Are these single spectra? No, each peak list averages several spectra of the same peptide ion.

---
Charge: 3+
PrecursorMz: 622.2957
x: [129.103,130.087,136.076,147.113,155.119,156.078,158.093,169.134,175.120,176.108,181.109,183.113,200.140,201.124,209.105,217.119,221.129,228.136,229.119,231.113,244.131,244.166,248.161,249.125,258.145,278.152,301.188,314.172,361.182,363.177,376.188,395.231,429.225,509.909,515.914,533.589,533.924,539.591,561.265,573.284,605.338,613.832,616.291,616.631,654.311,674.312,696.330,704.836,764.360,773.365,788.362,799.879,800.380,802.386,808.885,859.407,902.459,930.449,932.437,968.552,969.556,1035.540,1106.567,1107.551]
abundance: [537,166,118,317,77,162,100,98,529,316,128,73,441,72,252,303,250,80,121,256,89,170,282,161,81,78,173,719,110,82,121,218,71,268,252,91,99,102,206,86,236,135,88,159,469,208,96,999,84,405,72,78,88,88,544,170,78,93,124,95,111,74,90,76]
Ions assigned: 175.120: y1; 361.182: y3; 674.312: y6; 561.265: y9++; 654.311: y10++; 704.836: y11++; 773.365: y12++; 515.914: y12+++; 808.885: y13++; 539.591: y13+++; 859.407: y14++; 249.125: b2; 158.093: y1-NH3; 696.330: y11-NH3++; 764.360: y12-H2O++; 799.879: y13-H2O++; 800.380: y13-NH3++; 231.113: b2-H2O; 221.129: a2; 616.291: precursor-H2O+++; 181.109: int(AH-CO); 209.105: int(AH); 136.076: immonium Y; 616.631: precursor-H2O+++ iso1
Peptide candidates:
- FTAHTWYRQPSEADR: 0.99
Molecular formula: C83H117N25O25 | Monoisotopic mass: 1863.8652 Da | Bonds covered: 9 of 14 | Protein: Flavohemoprotein (hmp, P24232) | Location: 318-332

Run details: The sample analysed here came from Escherichia coli. Tandem mass spectra were obtained by HCD.